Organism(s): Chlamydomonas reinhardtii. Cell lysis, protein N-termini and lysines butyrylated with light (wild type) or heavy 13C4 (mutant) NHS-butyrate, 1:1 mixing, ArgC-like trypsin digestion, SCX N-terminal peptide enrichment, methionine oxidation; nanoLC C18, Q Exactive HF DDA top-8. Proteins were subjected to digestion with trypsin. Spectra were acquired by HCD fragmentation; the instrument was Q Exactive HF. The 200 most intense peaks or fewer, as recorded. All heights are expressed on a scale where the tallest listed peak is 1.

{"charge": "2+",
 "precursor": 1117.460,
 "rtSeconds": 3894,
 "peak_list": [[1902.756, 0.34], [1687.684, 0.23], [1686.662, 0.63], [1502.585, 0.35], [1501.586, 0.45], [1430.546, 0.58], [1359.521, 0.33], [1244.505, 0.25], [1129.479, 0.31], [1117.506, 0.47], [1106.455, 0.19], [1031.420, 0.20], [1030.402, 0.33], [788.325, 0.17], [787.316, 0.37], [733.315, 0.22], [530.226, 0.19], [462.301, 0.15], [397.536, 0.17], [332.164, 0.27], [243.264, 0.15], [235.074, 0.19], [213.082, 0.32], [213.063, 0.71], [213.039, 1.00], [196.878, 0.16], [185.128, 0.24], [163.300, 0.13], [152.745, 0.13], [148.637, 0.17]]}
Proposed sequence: AIM[+15.9949]SEGGAAADDVGADAGGSGAASST and a sodium ion in place of a proton (+21.982 Da), position not fixed by the fragments, 0.40; else none of these, 0.60
Neutral mass: 2232.905 Da
Explained peaks: 1030.402 y13+, 1129.479 y14+, 1244.505 y15+, 1359.521 y16+, 1430.546 y17+, 1501.586 y18+, 1686.662 y21+, 1902.756 y23+, 185.128 b2+, 332.164 b3+, 733.315 b8+, 530.226 b5-H2O+, 235.074 int(M[+15.9949]S), 1502.585 y18+ isotope